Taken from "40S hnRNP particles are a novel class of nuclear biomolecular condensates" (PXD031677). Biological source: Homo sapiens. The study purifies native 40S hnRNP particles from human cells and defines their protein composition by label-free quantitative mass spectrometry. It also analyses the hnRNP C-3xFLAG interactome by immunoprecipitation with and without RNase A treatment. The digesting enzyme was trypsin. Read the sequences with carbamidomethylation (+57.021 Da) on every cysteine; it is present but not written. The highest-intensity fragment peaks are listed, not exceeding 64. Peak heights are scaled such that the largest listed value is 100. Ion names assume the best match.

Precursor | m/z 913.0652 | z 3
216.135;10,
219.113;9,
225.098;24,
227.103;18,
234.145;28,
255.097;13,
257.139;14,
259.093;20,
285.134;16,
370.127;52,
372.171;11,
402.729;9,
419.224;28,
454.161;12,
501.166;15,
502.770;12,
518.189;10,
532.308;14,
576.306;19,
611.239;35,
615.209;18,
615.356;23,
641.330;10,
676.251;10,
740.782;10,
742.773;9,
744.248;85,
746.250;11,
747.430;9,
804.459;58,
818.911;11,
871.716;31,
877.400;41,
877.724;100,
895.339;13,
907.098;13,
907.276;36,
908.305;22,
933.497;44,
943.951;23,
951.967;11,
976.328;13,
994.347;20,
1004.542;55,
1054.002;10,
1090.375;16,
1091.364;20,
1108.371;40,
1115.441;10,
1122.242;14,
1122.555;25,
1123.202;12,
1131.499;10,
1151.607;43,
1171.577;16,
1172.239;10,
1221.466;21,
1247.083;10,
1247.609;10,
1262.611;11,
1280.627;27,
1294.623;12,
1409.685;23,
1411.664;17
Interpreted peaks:
ion	m/z
y2	234.15
y4	419.22
y5	532.31
y7	747.43
y8	804.46
y8++	402.73
y9	933.50
y10	1004.54
y10++	502.77
y11	1151.61
y11++	576.31
y12	1280.63
y13	1409.69
y15++	818.91
y17++	943.95
y2-H2O	216.14
Putative peptide: TMEDMNEYSNIEEFAEGSKINASK 90%
PTMs: none; Mass error: -5.7 ppm; Share of listed intensity explained: 30%; Bonds covered: 12 of 23; Protein: Heterogeneous nuclear ribonucleoprotein D-like (HNRNPDL, O14979); Neutral mass: 2736.174 Da; Order not shown by the fragments: T1-E7, Y8-S9, N10-I11, S18-K19, N21-A22, S23-K24